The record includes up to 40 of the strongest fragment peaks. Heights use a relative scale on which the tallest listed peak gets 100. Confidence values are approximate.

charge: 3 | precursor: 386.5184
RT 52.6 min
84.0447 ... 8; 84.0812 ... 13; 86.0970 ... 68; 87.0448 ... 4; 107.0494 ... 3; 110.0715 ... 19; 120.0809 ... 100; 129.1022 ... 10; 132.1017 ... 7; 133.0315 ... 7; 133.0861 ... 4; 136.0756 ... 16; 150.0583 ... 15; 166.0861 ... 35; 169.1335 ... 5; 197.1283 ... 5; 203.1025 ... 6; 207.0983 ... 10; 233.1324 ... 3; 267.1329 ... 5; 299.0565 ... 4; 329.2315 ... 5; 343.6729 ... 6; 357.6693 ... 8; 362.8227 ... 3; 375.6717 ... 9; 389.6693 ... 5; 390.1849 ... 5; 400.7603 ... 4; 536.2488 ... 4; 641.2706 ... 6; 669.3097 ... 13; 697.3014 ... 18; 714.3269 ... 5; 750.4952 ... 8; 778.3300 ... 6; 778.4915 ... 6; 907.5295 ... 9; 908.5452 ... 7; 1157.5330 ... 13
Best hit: M(ox)LHQDHITF
Posterior probability: 99%
Not ruled out: nothing close
Modified residues: oxidation on M1; Molecular formula: C51H76N14O15S; Mass error: -0.1 ppm; Bond coverage: 4 of 8; Neutral mass: 1156.533 Da; Residues whose order the peaks leave open: M1-D5
Marked peaks:
84.0447 ... 8 "imm. Q-17"; 84.0812 ... 13 "none"; 86.0970 ... 68 "imm. L/I"; 87.0448 ... 4 "none"; 107.0494 ... 3 "none"; 110.0715 ... 19 "imm. H"; 120.0809 ... 100 "imm. F"; 129.1022 ... 10 "none"; 132.1017 ... 7 "none"; 133.0315 ... 7 "none"; 133.0861 ... 4 "none"; 136.0756 ... 16 "none"; 150.0583 ... 15 "none"; 166.0861 ... 35 "y1"; 169.1335 ... 5 "none"; 197.1283 ... 5 "b2-64"; 203.1025 ... 6 "none"; 207.0983 ... 10 "none"; 233.1324 ... 3 "a2"; 267.1329 ... 5 "y2"; 299.0565 ... 4 "none"; 329.2315 ... 5 "none"; 343.6729 ... 6 "none"; 357.6693 ... 8 "none"; 362.8227 ... 3 "none"; 375.6717 ... 9 "none"; 389.6693 ... 5 "b6^2"; 390.1849 ... 5 "none"; 400.7603 ... 4 "none"; 536.2488 ... 4 "none"; 641.2706 ... 6 "b5"; 669.3097 ... 13 "none"; 697.3014 ... 18 "none"; 714.3269 ... 5 "b6-64"; 750.4952 ... 8 "none"; 778.3300 ... 6 "b6"; 778.4915 ... 6 "none"; 907.5295 ... 9 "none"; 908.5452 ... 7 "none"; 1157.5330 ... 13 "prec"

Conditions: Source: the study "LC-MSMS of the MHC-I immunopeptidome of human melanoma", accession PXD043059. The sample analysed here came from Homo sapiens. The sample: extract: MHC class I immunoprecipitated peptides. Keep in mind that nobody digested this sample with a protease before measuring it. Acquisition instrument: orbitrap.